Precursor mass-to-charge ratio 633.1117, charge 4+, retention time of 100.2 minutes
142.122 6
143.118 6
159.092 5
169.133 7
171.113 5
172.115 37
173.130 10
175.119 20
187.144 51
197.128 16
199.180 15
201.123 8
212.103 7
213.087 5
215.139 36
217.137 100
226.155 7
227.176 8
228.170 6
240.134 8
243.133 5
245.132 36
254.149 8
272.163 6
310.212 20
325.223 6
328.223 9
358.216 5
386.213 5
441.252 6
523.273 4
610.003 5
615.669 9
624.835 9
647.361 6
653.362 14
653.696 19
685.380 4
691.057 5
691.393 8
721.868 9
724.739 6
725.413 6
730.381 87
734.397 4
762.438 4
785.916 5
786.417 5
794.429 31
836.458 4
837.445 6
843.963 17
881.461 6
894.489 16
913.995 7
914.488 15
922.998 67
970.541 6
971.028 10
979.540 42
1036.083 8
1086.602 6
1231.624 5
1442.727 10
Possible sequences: {"MLITILGTVKPNPNRFALNFNR": "90%"}
Calculated mass: 2528.4050 Da | Precursor mass error: +5.0 ppm | Intensity explained: 88% | Observed mass: 2528.418 Da | Order taken from the database: M1-L2, P11-N12, P13-R15, A17-N21
Peak annotations: 143.118 [internal LG-CO], 171.113 [internal LG], 173.130 [internal TV-CO], 175.119 [y1], 187.144 [internal IT-CO], 197.128 [internal IT-H2O], 199.180 [internal LI-CO], 201.123 [internal TV], 212.103 [internal PN], 215.139 [internal IT], 217.137 [a2], 226.155 [internal KP], 227.176 [internal LI], 228.170 [internal VK], 245.132 [b2], 254.149 [internal LGT-H2O], 272.163 [internal LGT], 310.212 [internal LIT-H2O], 325.223 [internal VKP], 328.223 [internal LIT], 358.216 [b3], 441.252 [b4-H2O], 615.669 [y16+++], 624.835 [y10++], 653.362 [y17+++], 653.696 [y17+++ iso1], 691.057 [y18+++], 691.393 [y18+++ iso1], 721.868 [y12-NH3++], 724.739 [y19+++], 730.381 [y12++], 734.397 [y6], 762.438 [y20+++], 785.916 [y13-NH3++], 786.417 [y13-NH3++ iso1], 794.429 [y13++], 843.963 [y14++], 881.461 [y7], 894.489 [y15++], 913.995 [y16-H2O++], 914.488 [y16-NH3++], 922.998 [y16++], 970.541 [y17-H2O++], 971.028 [y17-NH3++], 979.540 [y17++], 1036.083 [y18++], 1086.602 [y19++], 1231.624 [y10-NH3], 1442.727 [y12-NH3]

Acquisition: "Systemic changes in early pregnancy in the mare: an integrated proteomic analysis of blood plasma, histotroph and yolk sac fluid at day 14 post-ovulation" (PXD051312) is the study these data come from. The sample originates from Equus caballus. Digest: trypsin. Fragmentation: HCD.